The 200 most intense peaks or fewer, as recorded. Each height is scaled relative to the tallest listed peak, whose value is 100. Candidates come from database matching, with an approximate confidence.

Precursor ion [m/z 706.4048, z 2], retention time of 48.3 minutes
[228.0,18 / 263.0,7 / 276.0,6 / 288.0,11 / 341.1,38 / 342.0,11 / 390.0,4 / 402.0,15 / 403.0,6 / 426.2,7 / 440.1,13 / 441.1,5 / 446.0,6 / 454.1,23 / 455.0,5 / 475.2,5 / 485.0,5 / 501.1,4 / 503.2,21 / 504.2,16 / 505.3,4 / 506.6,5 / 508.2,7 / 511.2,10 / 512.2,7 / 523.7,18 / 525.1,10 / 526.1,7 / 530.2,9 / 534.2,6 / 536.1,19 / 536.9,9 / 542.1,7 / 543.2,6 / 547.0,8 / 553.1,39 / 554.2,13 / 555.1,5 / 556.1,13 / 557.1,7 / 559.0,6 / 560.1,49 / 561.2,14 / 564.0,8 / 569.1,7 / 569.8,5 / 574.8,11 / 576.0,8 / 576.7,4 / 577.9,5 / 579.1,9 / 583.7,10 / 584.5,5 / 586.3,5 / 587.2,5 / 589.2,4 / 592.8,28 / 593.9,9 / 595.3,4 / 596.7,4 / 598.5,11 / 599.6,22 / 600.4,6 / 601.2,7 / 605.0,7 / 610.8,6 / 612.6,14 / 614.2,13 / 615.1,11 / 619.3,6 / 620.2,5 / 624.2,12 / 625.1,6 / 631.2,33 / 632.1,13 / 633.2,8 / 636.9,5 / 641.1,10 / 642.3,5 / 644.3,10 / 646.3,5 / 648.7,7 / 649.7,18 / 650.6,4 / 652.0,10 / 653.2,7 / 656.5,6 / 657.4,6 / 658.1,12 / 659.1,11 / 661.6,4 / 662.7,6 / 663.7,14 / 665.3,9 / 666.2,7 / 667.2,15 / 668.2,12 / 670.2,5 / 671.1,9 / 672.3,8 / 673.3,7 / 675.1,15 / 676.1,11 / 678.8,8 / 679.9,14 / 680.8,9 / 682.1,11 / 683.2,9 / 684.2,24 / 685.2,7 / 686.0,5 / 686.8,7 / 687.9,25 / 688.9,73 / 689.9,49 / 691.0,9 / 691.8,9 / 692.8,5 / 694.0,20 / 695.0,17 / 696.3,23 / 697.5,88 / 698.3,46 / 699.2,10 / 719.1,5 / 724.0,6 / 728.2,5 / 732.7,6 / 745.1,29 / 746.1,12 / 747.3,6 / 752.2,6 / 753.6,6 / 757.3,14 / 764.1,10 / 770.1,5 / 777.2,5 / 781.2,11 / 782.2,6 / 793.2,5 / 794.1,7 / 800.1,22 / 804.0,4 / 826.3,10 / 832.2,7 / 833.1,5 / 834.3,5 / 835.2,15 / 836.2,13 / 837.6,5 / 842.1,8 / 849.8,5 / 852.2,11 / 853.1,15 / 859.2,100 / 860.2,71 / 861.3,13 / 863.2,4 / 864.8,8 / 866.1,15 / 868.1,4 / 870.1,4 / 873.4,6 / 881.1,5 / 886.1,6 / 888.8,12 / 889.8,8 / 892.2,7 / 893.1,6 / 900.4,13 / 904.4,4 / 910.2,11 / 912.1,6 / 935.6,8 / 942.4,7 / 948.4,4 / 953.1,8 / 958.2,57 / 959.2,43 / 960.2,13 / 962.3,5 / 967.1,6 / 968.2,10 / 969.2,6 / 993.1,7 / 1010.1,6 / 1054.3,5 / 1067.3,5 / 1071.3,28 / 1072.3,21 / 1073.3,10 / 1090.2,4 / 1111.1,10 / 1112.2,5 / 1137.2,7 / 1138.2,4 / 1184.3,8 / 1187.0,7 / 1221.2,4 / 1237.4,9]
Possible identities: {"LNILVNNAGTNIR": "99%"}
Mods: none; Elemental formula: C60H106N20O19; Mass error: +0.5 ppm; Matched intensity: 36%; Residues the ladder does not order: L1-N2
What each peak is: 859.2 y8, 697.5 precursor-H2O++, 860.2 y8 iso1, 958.2 y9, 560.1 y5, 959.2 y9 iso1, 553.1 b5, 341.1 b3, 631.2 y6, 745.1 y7, 592.8 y11++, 1071.3 y10, 454.1 b4, 1072.3 y10 iso1, 503.2 y4, 536.1 b5-NH3 or y10++, 228.0 b2, 667.2 b6, 835.2 b8-NH3, 402.0 y3, 561.2 y5 iso1, 554.2 b5 iso1, 632.1 y6 iso1, 746.1 y7 iso1, 781.2 b7, 852.2 b8, 288.0 y2, 525.1 a5, 1237.4 b12, 426.2 a4, 782.2 b7 iso1, 455.0 b4 iso1

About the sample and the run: Peptides were produced with trypsin as the protease. For these spectra the fragmentation method was CID. Fragments were measured at unit resolution, so match them within 0.5 m/z.